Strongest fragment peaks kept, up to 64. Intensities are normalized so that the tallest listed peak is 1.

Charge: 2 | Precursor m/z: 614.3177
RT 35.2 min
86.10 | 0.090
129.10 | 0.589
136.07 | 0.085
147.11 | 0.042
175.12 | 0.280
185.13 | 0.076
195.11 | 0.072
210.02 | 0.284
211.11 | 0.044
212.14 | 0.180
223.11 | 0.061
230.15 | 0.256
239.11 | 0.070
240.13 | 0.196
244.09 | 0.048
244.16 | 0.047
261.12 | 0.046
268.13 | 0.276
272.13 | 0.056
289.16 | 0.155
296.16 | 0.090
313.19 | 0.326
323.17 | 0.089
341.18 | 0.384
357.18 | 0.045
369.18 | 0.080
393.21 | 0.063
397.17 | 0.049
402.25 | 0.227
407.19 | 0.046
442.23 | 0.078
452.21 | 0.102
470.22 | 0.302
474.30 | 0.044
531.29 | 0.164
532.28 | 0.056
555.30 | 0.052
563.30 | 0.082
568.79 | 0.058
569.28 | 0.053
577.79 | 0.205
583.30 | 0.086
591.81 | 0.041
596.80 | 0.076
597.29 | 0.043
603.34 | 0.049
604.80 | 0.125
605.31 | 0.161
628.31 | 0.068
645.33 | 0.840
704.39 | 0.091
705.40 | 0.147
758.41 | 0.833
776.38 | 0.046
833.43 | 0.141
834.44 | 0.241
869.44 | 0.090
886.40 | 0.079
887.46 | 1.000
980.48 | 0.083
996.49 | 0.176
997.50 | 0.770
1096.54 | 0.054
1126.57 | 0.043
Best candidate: TKE[-18.0106]EINELNR (80%) / something unlisted (20%)
Precursor neutral mass: 1226.621 Da
What each peak is:
86.10 | 0.090 "immonium L/I"
129.10 | 0.589 "?"
136.07 | 0.085 "?"
147.11 | 0.042 "?"
175.12 | 0.280 "y1"
185.13 | 0.076 "?"
195.11 | 0.072 "?"
210.02 | 0.284 "?"
211.11 | 0.044 "?"
212.14 | 0.180 "b2-H2O"
223.11 | 0.061 "?"
230.15 | 0.256 "b2"
239.11 | 0.070 "?"
240.13 | 0.196 "KE[-18.0106] internal"
244.09 | 0.048 "NE internal"
244.16 | 0.047 "?"
261.12 | 0.046 "?"
268.13 | 0.276 "?"
272.13 | 0.056 "y2-NH3"
289.16 | 0.155 "y2"
296.16 | 0.090 "?"
313.19 | 0.326 "a3"
323.17 | 0.089 "y5^2+"
341.18 | 0.384 "b3"
357.18 | 0.045 "EIN internal"
369.18 | 0.080 "KE[-18.0106]E internal"
393.21 | 0.063 "?"
397.17 | 0.049 "?"
402.25 | 0.227 "y3"
407.19 | 0.046 "?"
442.23 | 0.078 "a4"
452.21 | 0.102 "b4-H2O"
470.22 | 0.302 "b4"
474.30 | 0.044 "?"
531.29 | 0.164 "y4"
532.28 | 0.056 "?"
555.30 | 0.052 "?"
563.30 | 0.082 "?"
568.79 | 0.058 "?"
569.28 | 0.053 "?"
577.79 | 0.205 "?"
583.30 | 0.086 "b5"
591.81 | 0.041 "?"
596.80 | 0.076 "?"
597.29 | 0.043 "?"
603.34 | 0.049 "?"
604.80 | 0.125 "?"
605.31 | 0.161 "?"
628.31 | 0.068 "y5-NH3"
645.33 | 0.840 "y5"
704.39 | 0.091 "?"
705.40 | 0.147 "?"
758.41 | 0.833 "y6"
776.38 | 0.046 "?"
833.43 | 0.141 "?"
834.44 | 0.241 "?"
869.44 | 0.090 "y7-H2O"
886.40 | 0.079 "?"
887.46 | 1.000 "y7"
980.48 | 0.083 "y8-H2O"
996.49 | 0.176 "?"
997.50 | 0.770 "?"
1096.54 | 0.054 "?"
1126.57 | 0.043 "y9"

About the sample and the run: The protease used was trypsin. The experiment used Orbitrap Fusion Lumos as its mass spectrometer.